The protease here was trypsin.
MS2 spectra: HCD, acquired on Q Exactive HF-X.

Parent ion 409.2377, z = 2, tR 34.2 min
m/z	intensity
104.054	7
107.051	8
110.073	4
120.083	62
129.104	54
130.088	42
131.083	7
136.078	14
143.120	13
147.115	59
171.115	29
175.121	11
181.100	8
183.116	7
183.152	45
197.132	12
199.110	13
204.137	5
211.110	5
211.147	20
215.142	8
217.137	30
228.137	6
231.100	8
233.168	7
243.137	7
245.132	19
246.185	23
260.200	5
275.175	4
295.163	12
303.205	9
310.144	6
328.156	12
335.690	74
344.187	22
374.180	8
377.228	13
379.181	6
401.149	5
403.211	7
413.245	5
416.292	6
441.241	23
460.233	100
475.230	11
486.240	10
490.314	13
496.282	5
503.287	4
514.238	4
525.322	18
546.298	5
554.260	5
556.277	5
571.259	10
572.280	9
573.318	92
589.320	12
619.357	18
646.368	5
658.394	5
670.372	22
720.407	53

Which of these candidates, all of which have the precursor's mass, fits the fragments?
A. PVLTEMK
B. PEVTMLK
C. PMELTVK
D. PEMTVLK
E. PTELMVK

(E)
In terms of matched b and y ions, the counts are 3 for A, 3 for B, 4 for C, 3 for D and 10 for E.

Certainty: 90%
Matched peaks: 104.05 is imm. M, 129.10 is y1-H2O, 130.09 is y1-NH3, 147.12 is y1, 171.12 is a2, 181.10 is b2-H2O, 199.11 is b2, 246.19 is y2, 310.14 is b3-H2O, 328.16 is b3, 344.19 is internal-TEL, 374.18 is internal-ELM, 377.23 is y3, 413.25 is a4, 441.24 is b4, 475.23 is internal-TELM, 490.31 is y4, 572.28 is b5, 619.36 is y5, 720.41 is y6